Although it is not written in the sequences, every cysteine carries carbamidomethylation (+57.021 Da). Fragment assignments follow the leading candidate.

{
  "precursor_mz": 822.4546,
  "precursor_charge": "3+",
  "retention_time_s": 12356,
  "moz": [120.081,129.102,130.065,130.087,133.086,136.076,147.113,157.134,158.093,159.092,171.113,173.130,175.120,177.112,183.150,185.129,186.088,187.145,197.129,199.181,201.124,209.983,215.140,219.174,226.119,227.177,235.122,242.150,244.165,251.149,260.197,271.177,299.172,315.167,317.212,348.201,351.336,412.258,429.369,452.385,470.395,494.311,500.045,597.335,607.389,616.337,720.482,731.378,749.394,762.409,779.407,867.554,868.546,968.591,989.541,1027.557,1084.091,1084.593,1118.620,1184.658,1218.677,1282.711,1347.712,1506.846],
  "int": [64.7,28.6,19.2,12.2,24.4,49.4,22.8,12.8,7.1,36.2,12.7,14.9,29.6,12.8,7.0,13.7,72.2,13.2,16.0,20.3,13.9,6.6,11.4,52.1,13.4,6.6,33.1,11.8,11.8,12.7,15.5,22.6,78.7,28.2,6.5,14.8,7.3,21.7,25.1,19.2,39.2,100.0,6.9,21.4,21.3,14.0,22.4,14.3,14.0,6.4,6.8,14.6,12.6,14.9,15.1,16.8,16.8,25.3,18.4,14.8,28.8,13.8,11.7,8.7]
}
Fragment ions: 147.113 [y1+ +K]; 260.197 [y2+ +L]; 494.311 [y4+ +PH]; 607.389 [y5+ +L]; 720.482 [y6+ +L]; 867.554 [y7+ +F]; 968.591 [y8+ +T]; 1184.658 [y10+ +SE]; 1347.712 [y11+ +Y]; 1027.557 [y18++]; 1084.091 [y19++ +L]; 186.088 [b2+ +[+43.0058]-AA]; 299.172 [b3+ +L]; 412.258 [b4+ +L]; 597.335 [b6+ +NA]; 1118.620 [b11+]; 749.394 [b14++ +YSE]; 129.102 [y1-H2O+]; 130.087 [y1-NH3+]; 158.093 [a2+]; 271.177 [a3+]; 157.134 [internal AL-CO]; 185.129 [internal AL]; 199.181 [internal LL-CO]; 227.177 [internal LL]; 251.149 [internal LH]; 348.201 [internal LPH]; 120.081 [Imm-F]; 136.076 [Imm-Y]; 1084.593 [y19++ isotope]
What it could be: {"[+43.0058]-AALLNAILHSAYSETFLLPHLK": "very high"}
Matched intensity: 57%
Bonds covered: 13 of 21
Protein's organism: Homo sapiens
Neutral mass: 2464.342 Da
Residues the ladder does not order: A1-A2, N5-A6, I7-A11, S13-E14, P19-H20

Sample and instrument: The sample was prepared from Homo sapiens. For digestion, trypsin was used. Fragmentation by HCD.